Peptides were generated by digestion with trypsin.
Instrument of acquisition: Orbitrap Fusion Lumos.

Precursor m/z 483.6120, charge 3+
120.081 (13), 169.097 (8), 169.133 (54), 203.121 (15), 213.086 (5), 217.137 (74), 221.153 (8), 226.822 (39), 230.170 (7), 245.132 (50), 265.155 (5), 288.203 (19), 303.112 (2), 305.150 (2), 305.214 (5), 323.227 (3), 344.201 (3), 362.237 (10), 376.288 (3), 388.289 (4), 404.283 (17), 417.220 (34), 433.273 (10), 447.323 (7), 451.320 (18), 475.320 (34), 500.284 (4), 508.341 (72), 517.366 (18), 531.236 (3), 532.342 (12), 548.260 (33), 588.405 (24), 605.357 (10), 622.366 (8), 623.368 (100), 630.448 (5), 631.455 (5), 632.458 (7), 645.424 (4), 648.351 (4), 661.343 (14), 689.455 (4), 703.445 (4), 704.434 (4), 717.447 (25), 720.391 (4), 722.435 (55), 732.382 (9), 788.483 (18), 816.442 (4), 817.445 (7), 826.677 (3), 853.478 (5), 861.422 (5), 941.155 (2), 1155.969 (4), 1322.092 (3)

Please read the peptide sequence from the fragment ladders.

Since the precursor at m/z 483.6120 has charge 3+, its neutral mass is 1447.814 Da.

The y ladder begins at 19.018 (water plus a proton) and is read from the C-terminus:
y(n) 417.220: +398.202 = residues not identified by this step
y(n) 548.260: +131.040 = M
y(n) 661.343: +113.083 = L/I
y(n) 732.382: +71.039 = A
y(n) 861.422: +129.040 = E
From the end of the y ladder to the whole peptide (MH+): 587.40 = residues not identified by this step

b fragments, read from the N-terminus, starting with one proton (1.007):
b1 362.237: +361.230 = G with the terminal +304.21
b2 475.320: +113.083 = L/I
b3 588.405: +113.085 = L/I
b4 717.447: +129.042 = E
b5 788.483: +71.036 = A

Result: (tmtpro)-GLLEALM(398.202 Da), incomplete where a mass is shown. Each L may be isoleucine.

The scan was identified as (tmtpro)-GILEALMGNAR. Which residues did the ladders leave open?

398.202 Da is GNAR, whose residues add up to 398.203.
Total: 1447.814 Da calculated, 1447.814 Da from the precursor.

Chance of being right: 0.99
What each peak is: 303.112 [int(MGN)] | 305.214 [whole tag] | 362.237 [b1] | 417.220 [y4] | 447.323 [a2] | 475.320 [b2] | 531.236 [y5-NH3] | 548.260 [y5] | 588.405 [b3] | 661.343 [y6] | 689.455 [a4] | 717.447 [b4] | 732.382 [y7] | 788.483 [b5] | 861.422 [y8]